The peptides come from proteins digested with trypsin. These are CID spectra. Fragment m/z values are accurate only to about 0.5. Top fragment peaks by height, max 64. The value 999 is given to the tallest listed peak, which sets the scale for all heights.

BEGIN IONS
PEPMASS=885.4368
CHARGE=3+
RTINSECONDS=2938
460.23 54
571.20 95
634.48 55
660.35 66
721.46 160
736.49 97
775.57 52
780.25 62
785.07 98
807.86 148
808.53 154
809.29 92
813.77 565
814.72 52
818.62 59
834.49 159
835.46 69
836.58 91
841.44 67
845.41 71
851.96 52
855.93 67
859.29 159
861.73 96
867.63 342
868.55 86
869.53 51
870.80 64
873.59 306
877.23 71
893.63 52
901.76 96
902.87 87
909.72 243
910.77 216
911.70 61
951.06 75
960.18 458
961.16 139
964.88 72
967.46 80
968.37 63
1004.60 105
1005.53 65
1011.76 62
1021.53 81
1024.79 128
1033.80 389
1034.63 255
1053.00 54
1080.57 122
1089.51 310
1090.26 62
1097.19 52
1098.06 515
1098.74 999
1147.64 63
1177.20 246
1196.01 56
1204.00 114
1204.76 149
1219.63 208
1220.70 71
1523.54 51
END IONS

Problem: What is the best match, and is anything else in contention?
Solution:
- TDSGVEFTTTGSHSDKGIISGSLETK	99%

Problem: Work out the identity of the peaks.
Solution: 460.23 is b(5), 571.20 is b(6)-H2O, 634.48 is y(6), 721.46 is y(7), 736.49 is y(14)++ or b(7), 780.25 is y(15)++, 808.53 is y(16)++, 813.77 is y(24)+++, 834.49 is y(8), 835.46 is y(8) isotope, 845.41 is b(17)-H2O++, 851.96 is y(25)+++, 859.29 is y(17)++, 909.72 is y(18)++, 951.06 is y(19)-H2O++, 960.18 is y(19)++, 967.46 is b(19)++, 1004.60 is y(10), 1005.53 is y(10) isotope, 1021.53 is b(10)-H2O, 1024.79 is y(20)-H2O++, 1033.80 is y(20)++, 1098.06 is y(21)++, 1147.64 is y(22)++, 1204.00 is b(24)++, 1219.63 is y(24)++

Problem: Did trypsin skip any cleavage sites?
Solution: It contains 1, located after K16.